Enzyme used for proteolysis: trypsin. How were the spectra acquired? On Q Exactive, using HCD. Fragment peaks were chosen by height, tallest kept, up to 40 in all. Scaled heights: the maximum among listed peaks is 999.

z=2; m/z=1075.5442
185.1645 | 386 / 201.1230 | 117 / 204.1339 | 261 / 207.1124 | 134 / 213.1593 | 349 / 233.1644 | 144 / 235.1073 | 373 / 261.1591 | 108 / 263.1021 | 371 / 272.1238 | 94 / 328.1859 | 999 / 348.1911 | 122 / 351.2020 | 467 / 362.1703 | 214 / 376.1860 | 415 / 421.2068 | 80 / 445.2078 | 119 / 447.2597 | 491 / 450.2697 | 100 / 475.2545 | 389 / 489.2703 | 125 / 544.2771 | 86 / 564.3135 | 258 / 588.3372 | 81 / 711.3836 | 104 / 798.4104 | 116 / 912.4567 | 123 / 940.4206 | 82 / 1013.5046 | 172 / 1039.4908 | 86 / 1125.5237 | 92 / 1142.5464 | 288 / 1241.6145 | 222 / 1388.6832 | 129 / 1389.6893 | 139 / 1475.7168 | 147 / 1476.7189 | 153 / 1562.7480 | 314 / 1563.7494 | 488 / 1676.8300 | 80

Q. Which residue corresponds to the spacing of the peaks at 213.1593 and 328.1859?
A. The difference is 115.0266, which corresponds to aspartate (D), residue mass 115.0269.

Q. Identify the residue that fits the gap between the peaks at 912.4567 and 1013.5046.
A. The gap comes to 101.0479. The residue that fits is threonine (T), residue mass 101.0477.

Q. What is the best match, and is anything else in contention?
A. LVDFISSFVETNSFNVFGK
Chance of being right: 0.99
Other possibilities: none close

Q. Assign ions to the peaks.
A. 185.1645 a2 | 201.1230 int(IS) | 204.1339 y2 | 207.1124 int(SF-CO) | 213.1593 b2 | 233.1644 int(FI-CO) | 235.1073 int(SF) | 261.1591 int(FI) | 263.1021 int(DF) | 328.1859 b3 | 348.1911 int(FIS) | 351.2020 y3 | 362.1703 int(VDF) | 376.1860 int(DFI) | 421.2068 int(SSFV) | 447.2597 a4 | 450.2697 y4 | 475.2545 b4 | 564.3135 y5 | 588.3372 b5 | 711.3836 y6 | 798.4104 y7 | 912.4567 y8 | 1013.5046 y9 | 1125.5237 y10-NH3 | 1142.5464 y10 | 1241.6145 y11 | 1388.6832 y12 | 1389.6893 y12 isotope | 1475.7168 y13 | 1476.7189 y13 isotope | 1562.7480 y14 | 1563.7494 y14 isotope

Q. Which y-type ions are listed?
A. y2, y3, y4, y5, y6, y7, y8, y9, y10, y11, y12, y13 and y14.

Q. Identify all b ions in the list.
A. b2, b3, b4 and b5.

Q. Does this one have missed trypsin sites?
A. Missed sites: 0.